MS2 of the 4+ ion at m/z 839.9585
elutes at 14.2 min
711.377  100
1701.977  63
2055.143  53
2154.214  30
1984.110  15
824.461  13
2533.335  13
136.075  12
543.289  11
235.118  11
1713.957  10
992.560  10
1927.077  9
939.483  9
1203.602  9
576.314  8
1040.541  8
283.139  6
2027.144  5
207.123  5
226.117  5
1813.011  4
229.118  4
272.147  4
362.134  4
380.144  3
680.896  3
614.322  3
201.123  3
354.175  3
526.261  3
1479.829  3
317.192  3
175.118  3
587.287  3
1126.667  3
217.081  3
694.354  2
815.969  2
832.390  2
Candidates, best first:
1. DLLPHPVLGRPPAPLGAPQGAVYTDIPAPEAAR (confidence 0.99)
Elemental formula: C153H242N42O43 | Calculated monoisotopic mass: 3355.8041 Da | Error: +0.2 ppm | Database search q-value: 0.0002 | Precursor neutral mass: 3355.805 Da
Fragment ions:
711.377  100 "y7"
1701.977  63 "b17"
2055.143  53 "b21"
2154.214  30 "b22"
1984.110  15 "b20"
824.461  13 "y8"
2533.335  13 "b25"
136.075  12 "immonium Y"
543.289  11 "y5"
235.118  11 "internal PH"
1713.957  10 "?"
992.560  10 "b20 2+"
1927.077  9 "b19"
939.483  9 "y9"
1203.602  9 "y11"
576.314  8 "b5"
1040.541  8 "y10"
283.139  6 "internal PQG"
2027.144  5 "a21"
207.123  5 "internal PH-CO"
226.117  5 "internal PQ"
1813.011  4 "?"
229.118  4 "b2"
272.147  4 "y5 2+"
362.134  4 "internal YTD-H2O"
380.144  3 "internal YTD"
680.896  3 "?"
614.322  3 "y6"
201.123  3 "a2"
354.175  3 "internal GAPQ"
526.261  3 "y5-NH3"
1479.829  3 "?"
317.192  3 "y3"
175.118  3 "y1"
587.287  3 "?"
1126.667  3 "?"
217.081  3 "internal TD"
694.354  2 "y7-NH3"
815.969  2 "b16 2+"
832.390  2 "?"

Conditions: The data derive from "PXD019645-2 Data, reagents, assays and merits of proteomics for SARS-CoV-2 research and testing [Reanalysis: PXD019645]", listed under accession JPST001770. Protein digestion was performed with trypsin. The instrument used was Orbitrap Fusion Lumos.